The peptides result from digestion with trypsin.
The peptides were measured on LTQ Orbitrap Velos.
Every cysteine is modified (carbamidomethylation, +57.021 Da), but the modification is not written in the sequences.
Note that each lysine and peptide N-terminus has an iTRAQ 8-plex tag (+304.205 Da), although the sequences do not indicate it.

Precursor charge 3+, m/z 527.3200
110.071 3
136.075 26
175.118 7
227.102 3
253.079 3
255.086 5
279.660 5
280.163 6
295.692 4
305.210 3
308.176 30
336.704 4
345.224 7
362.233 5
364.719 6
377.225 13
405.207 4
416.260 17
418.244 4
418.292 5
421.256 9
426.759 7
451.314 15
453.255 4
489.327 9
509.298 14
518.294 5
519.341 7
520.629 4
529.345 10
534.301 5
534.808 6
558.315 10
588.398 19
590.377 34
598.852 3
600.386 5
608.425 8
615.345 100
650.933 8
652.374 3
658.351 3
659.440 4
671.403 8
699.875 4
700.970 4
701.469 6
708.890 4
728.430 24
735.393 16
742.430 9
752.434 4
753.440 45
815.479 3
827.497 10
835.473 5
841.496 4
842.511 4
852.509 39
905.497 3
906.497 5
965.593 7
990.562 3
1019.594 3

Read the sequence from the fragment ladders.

The 3+ precursor at m/z 527.3200 corresponds to a neutral mass of 1578.938 Da.

y fragments, read from the C-terminus, starting with one water and one proton (19.018):
y1 175.118: +156.100 = R
y3 405.207: +230.089 = a gap that fits E + T, or M + V (order open)
y4 518.294: +113.087 = L/I
y5 615.345: +97.051 = P
y6 728.430: +113.085 = L/I
y7 827.497: +99.067 = V
y8 990.562: +163.065 = Y
Taking the last y ion from MH+ leaves 589.38 = a gap, not read here

The b series is read from the N-terminus and starts from a proton (1.007):
b2 519.341: +518.334 = a gap that fits L/I + T, after taking off the terminal +304.21 (order open)
b3 590.377: +71.036 = A
b4 753.440: +163.063 = Y
b5 852.509: +99.069 = V
b6 965.593: +113.084 = L/I

These steps get as far as {518.334}AYVLPL{230.089}R, leaving the gaps open. Each L may be isoleucine.

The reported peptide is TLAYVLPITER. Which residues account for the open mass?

518.334: (+304.21)-TL, 518.337 by calculation
230.089: TE, 230.090 by calculation
The whole peptide comes to 1578.929 Da, against 1578.938 measured.

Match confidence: near certain, 99%
Peak labels:
mz,ion
136.075,immonium Y
175.118,y_1
305.210,cleaved tag
308.176,y_5++
364.719,y_6++
405.207,y_3
518.294,y_4
519.341,b_2
590.377,b_3
615.345,y_5
728.430,y_6
753.440,b_4
827.497,y_7
852.509,b_5
965.593,b_6
990.562,y_8